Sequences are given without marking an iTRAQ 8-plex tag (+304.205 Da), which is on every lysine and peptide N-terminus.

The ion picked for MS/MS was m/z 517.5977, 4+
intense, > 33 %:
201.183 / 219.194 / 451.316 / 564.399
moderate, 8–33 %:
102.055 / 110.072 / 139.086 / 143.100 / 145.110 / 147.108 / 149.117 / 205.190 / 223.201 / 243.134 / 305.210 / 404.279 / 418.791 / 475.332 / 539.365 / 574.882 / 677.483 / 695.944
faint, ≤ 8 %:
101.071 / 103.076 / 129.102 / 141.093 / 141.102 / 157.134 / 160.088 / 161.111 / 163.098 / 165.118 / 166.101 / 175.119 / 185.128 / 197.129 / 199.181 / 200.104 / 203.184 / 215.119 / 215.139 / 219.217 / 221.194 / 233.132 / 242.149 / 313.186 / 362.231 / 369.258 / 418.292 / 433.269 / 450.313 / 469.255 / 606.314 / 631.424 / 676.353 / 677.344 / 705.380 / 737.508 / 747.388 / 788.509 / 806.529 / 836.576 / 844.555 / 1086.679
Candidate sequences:
  KVLQALELLK (secure, 99%)
Modifications: only the fixed ones
Precursor mass error: +1.0 ppm
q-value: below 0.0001
Order not fixed by the main ion series: none
Annotation:
- 451.32: y(1)
- 564.40: y(2)
- 574.88: b(5)^2+
- 539.37: b(4)^2+
- 305.21: intact tag
- 102.06: imm. E
- 418.79: b(2)^2+
- 475.33: b(3)^2+
- 677.48: y(3)
- 695.94: b(7)^2+
- 806.53: y(4)
- 369.26: b(1)^2+
- 101.07: imm. Q
- 631.42: b(6)^2+
- 313.19: int LQA
- 836.58: b(2)
- 788.51: y(4)-H2O
- 737.51: b(1)

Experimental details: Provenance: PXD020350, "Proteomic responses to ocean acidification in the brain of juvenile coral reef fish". The origin of the sample is Acanthochromis polyacanthus. The sample was digested using trypsin. MS instrument: Q Exactive HF.